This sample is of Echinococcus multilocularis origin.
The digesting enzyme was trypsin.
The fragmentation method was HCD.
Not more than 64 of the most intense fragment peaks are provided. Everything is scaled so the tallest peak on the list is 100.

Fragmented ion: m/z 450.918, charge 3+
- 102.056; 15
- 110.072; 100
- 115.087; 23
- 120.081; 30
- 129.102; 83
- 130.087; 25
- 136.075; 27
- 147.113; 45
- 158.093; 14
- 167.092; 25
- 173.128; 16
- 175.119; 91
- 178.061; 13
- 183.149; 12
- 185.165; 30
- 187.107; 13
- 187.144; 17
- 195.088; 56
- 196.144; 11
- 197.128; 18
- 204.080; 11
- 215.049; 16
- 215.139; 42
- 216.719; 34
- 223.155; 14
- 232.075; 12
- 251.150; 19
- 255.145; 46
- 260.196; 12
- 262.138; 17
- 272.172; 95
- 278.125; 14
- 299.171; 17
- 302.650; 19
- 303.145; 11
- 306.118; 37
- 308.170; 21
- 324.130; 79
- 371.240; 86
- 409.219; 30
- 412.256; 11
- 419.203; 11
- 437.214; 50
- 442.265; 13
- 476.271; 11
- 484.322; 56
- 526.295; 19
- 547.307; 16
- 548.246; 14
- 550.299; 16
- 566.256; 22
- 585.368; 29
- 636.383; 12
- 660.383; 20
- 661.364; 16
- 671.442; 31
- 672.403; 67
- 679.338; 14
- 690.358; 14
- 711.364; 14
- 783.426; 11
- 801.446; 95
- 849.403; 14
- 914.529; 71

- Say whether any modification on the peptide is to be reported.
  None.

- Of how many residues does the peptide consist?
  A total of 12 residues.

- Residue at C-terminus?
  R (arginine).

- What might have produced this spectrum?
  IEGHLESTIVPR
Assignment confidence: secure, 99%

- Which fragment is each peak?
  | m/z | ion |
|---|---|
| 175.119 | y1 |
| 272.172 | y2 |
| 371.240 | y3 |
| 484.322 | y4 |
| 585.368 | y5 |
| 672.403 | y6 |
| 801.446 | y7 |
| 914.529 | y8 |
| 526.295 | y9^2 |
| 437.214 | b4 |
| 550.299 | b5 |
| 679.338 | b6 |
| 158.093 | y1-17 |
| 255.145 | y2-17 |
| 783.426 | y7-18 |
| 419.203 | b4-18 |
| 849.403 | b8-18 |
| 215.139 | a2 |
| 409.219 | a4 |
| 167.092 | internal GH-28 |
| 195.088 | internal GH |
| 197.128 | internal VP |
| 223.155 | internal HL-28 |
| 251.150 | internal HL |
| 306.118 | internal EGH-18 |
| 308.170 | internal GHL |
| 324.130 | internal EGH |
| 102.056 | immonium E |
| 110.072 | immonium H |

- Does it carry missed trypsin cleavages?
  No, none.

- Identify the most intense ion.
  m/z 110.072, ion immonium H, the immonium ion of histidine.

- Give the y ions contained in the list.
  y1, y2, y3, y4, y5, y6, y7, y8 and y9.

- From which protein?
  Armadillo type fold (EmuJ_000222600, A0A087W110), residues 656 to 667.